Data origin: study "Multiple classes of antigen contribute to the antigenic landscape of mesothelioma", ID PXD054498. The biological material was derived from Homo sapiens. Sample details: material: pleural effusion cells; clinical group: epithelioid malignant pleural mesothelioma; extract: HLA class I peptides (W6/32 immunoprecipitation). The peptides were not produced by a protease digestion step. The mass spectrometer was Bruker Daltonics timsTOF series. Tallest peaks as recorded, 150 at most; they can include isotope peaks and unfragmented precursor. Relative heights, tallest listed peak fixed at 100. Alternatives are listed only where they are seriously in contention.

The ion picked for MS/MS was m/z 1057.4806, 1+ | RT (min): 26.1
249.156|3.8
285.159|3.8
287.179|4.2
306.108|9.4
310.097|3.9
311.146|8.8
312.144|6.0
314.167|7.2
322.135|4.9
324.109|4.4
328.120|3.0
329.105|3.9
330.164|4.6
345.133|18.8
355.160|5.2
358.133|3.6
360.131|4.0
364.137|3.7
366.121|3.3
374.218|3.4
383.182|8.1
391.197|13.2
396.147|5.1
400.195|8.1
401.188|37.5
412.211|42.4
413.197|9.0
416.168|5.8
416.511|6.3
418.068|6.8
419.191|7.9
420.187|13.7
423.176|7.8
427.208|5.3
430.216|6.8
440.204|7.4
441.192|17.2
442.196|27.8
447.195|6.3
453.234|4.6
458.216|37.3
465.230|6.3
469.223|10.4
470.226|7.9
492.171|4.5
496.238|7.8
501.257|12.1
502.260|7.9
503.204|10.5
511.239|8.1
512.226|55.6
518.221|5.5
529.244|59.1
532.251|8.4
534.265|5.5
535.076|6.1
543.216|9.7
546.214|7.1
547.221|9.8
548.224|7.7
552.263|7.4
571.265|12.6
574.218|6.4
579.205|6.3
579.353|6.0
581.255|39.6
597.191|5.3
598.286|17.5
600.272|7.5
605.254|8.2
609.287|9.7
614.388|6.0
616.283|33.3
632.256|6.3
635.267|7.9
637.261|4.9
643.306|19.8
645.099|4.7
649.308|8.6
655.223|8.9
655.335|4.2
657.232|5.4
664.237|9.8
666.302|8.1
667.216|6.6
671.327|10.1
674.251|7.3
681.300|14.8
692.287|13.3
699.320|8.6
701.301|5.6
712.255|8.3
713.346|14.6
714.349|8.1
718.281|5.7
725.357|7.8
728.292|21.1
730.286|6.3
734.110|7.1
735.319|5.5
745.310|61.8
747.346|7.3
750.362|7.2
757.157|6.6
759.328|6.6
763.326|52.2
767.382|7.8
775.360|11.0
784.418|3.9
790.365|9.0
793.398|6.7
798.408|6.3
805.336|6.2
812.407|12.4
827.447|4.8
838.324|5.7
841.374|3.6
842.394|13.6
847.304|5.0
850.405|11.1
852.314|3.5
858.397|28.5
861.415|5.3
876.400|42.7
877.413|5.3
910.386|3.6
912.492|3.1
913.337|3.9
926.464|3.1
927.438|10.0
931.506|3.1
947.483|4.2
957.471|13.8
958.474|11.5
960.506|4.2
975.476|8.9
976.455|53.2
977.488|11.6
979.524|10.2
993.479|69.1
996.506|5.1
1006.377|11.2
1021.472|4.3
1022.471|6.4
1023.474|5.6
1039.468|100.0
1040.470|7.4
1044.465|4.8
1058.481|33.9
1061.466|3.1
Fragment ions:
- 442.196: y3
- 600.272: y5
- 713.346: y6
- 842.394: y7
- 345.133: b3
- 458.216: b4
- 529.244: b5
- 616.283: b6
- 763.326: b7
- 876.400: b8
- 465.230: y4-CH4SO
- 440.204: b4-H2O
- 441.192: b4-NH3
- 511.239: b5-H2O
- 512.226: b5-NH3
- 598.286: b6-H2O
- 699.320: b7-CH4SO
- 745.310: b7-H2O
- 812.407: b8-CH4SO
- 858.397: b8-H2O
- 501.257: a5
- 735.319: a7
- 993.479: precursor-CH4SO
- 1039.468: precursor-H2O
- 306.108: int ASM(ox)
- 314.167: int EIA
- 330.164: int SEI
- 419.191: int IASM(ox)
- 502.260: a5 M+1
- 714.349: y6 M+1
- 877.413: b8 M+1
- 1040.470: precursor-H2O M+1
First choice: QSEIASM(ox)LY - 99%
Mods: oxidation on M7
Elemental formula: C45H72N10O17S
Share of listed intensity explained: 44%
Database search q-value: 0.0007
Protein match: KN motif and ankyrin repeat domain-containing protein 2 (KANK2, Q63ZY3)
Residues: 818-826
Species: Homo sapiens